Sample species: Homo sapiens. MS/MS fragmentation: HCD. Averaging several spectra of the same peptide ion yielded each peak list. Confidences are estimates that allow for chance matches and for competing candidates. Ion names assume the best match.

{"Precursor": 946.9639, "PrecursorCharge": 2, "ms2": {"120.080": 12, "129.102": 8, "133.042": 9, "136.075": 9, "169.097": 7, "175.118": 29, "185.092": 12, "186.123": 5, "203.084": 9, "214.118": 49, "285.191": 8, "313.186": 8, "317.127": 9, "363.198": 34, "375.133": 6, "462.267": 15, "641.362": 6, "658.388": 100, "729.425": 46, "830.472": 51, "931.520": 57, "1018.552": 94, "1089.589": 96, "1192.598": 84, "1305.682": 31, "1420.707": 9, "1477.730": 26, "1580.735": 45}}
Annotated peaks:
y1 +R	175.12
y3 +ST	363.20
y4 +V	462.27
y6 +PV	658.39
y7 +A	729.43
y8 +T	830.47
y9 +T	931.52
y10 +S	1018.55
y11 +A	1089.59
y14 +DLC[Carbamidomethyl]	1477.73
y6-NH3	641.36
internal-AP	169.10
internal-VC[Carbamidomethyl]G	317.13
imm C(cam)	133.04
Leading candidate: VVC[Carbamidomethyl]GDLC[Carbamidomethyl]ASTTAPVVSTR, probability 99%
Modifications: carbamidomethylation on C3 and carbamidomethylation on C7; Chemical formula: C77H133N23O28S2; Calculated monoisotopic mass: 1891.9132 Da; Matched intensity: 66%; Cleavages seen: 10 of 17; Organism: Homo sapiens